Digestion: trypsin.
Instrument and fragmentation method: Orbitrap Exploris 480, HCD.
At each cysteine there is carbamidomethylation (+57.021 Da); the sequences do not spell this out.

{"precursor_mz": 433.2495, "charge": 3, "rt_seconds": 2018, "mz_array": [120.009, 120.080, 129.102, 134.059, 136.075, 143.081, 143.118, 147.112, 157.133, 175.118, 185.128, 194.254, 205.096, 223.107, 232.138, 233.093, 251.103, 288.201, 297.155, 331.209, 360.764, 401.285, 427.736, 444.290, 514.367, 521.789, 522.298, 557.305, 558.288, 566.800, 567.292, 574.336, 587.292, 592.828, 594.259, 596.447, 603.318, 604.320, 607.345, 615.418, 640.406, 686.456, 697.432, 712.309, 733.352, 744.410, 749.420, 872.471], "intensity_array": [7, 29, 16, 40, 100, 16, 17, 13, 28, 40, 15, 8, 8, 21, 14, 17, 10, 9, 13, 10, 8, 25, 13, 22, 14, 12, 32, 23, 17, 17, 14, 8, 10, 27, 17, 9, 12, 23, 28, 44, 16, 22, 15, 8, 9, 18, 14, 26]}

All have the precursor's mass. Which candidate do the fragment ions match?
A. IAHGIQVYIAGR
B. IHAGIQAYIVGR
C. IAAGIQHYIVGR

Option: C; peptide: IAAGIQHYIVGR. Matched b and y ion counts: 5 for A, 7 for B and 12 for C.

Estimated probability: 0.99
Identified fragments:
m/z 136.08: immonium Y
m/z 143.08: internal AA
m/z 157.13: a2
m/z 175.12: y1
m/z 185.13: b2
m/z 232.14: y2
m/z 331.21: y3
m/z 427.74: b8^2+
m/z 444.29: y4
m/z 521.79: y9^2+
m/z 557.31: y10^2+
m/z 592.83: y11^2+
m/z 607.35: y5
m/z 744.41: y6
m/z 872.47: y7